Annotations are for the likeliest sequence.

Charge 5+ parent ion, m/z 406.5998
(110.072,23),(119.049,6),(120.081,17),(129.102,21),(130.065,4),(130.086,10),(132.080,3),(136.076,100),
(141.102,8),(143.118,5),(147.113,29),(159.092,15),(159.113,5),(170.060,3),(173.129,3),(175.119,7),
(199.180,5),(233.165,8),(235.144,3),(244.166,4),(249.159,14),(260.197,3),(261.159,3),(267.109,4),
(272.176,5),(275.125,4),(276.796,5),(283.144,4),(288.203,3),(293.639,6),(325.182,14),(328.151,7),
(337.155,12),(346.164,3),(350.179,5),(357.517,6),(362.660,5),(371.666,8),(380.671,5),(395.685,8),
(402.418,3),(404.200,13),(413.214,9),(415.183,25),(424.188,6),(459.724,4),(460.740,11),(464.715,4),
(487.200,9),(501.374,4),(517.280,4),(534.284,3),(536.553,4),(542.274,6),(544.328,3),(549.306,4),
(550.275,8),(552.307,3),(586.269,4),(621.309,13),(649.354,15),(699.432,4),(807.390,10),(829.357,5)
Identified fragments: 147.113 -> y1 +K, 413.214 -> y3 +HE, 550.275 -> y4 +H, 621.309 -> y5 +A, 807.390 -> y6 +W, 404.200 -> y6^2, 460.740 -> y7^2 +L, 542.274 -> y8^2 +Y, 487.200 -> b4, 586.269 -> b5 +V, 293.639 -> b5^2, 337.155 -> b6^2 +S, 380.671 -> b7^2 +S, 424.188 -> b8^2 +S, 129.102 -> y1-H2O, 130.086 -> y1-NH3, 395.685 -> y6-NH3^2, 328.151 -> b6-H2O^2, 371.666 -> b7-H2O^2, 829.357 -> b8-H2O, 415.183 -> b8-H2O^2, 464.715 -> b9-H2O^2, 267.109 -> internal-HE, 275.125 -> internal-HH, 346.164 -> internal-AHH, 110.072 -> imm. H, 136.076 -> imm. Y, 159.092 -> imm. W
Likeliest peptide: HPDHVSSSVYLWAHHEK [very high]
PTMs: none | Molecular formula: C92H129N27O26 | Calculated monoisotopic mass: 2027.9602 Da | Matched intensity: 65% | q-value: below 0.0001 | Neutral mass: 2027.963 Da | Order not shown by the fragments: H1-H4, H15-E16

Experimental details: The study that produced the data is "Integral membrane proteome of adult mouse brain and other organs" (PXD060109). The sample comes from Mus musculus. Sample conditions: genotype: wild type; material: intestine; extract: integral membrane fraction (carbonate-extracted); time: adult. Peptides were produced with trypsin as the protease.